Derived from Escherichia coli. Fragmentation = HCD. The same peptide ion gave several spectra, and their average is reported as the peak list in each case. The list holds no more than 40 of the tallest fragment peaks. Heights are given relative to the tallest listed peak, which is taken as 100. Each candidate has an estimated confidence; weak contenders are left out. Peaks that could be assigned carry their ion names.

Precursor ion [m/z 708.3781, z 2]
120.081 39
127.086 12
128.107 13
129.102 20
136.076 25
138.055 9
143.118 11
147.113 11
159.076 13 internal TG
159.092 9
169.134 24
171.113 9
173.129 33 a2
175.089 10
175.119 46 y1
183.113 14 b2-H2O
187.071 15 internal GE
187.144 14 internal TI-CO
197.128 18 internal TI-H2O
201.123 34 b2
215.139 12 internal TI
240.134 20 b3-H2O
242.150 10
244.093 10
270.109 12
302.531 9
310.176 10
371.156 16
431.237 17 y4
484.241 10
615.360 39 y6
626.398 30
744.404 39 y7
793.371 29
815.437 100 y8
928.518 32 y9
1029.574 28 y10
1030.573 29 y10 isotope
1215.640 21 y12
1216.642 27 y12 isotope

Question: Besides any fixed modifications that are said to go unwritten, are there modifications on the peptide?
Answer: No modification to report.

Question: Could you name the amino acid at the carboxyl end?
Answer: The residue is arginine (R).

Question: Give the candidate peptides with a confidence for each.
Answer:
1) VTGETIAEALANAR [99%]

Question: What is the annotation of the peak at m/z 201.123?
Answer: Identity of m/z 201.123: b2 - the first 2 residues (VT), charge 1+.